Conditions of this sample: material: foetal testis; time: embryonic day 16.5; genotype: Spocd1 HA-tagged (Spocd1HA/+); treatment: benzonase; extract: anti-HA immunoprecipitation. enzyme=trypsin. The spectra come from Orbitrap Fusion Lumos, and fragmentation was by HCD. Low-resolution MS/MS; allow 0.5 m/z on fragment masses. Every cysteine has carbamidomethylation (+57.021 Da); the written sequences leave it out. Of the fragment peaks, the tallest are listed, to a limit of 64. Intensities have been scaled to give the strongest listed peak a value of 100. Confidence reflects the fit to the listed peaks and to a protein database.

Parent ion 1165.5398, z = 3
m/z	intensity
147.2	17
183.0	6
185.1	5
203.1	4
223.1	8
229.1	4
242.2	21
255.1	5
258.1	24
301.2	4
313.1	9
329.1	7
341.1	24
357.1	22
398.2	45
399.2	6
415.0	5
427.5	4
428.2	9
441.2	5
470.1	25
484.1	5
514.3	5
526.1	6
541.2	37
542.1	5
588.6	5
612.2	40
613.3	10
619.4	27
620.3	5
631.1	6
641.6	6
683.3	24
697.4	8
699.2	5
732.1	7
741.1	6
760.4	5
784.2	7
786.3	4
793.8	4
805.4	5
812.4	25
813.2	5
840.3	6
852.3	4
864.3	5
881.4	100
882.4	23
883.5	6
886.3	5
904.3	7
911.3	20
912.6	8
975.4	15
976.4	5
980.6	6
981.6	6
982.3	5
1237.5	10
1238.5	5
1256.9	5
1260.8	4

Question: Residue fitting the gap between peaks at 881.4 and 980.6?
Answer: Here the gap is 99.2, a match for valine (V) with its residue mass of 99.1.

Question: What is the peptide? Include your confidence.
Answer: (ac)-AAGVEAAAEVAATEPKM(ox)EEESGAPCVPSGNGAPGPK - 99%

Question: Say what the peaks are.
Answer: 881.4: y10; 398.2: y4; 612.2: b7; 541.2: b6; 619.4: y13 2+; 812.4: b9; 470.1: b5; 683.3: b8; 341.1: b4; 882.4: y10 iso1; 242.2: b3; 911.3: b10; 147.2: y1; 1237.5: y13; 613.3: b7 iso1; 313.1: a4; 697.4: y8; 526.1: y6; 399.2: y4 iso1; 980.6: y11; 982.3: b11; 542.1: b6 iso1; 185.1: b2; 441.2: y10 2+; 1238.5: y13 iso1; 813.2: b9 iso1; 301.2: y3

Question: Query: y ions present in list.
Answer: y1, y3, y4, y6, y8, y10, y11 and y13.

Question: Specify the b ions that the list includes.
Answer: b2, b3, b4, b5, b6, b7, b8, b9, b10 and b11.

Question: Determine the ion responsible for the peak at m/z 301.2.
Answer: The peak at m/z 301.2 belongs to y3, i.e. the last 3 residues (GPK), charge 1+.

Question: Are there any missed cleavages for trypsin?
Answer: Missed cleavage count: 1; located after K16.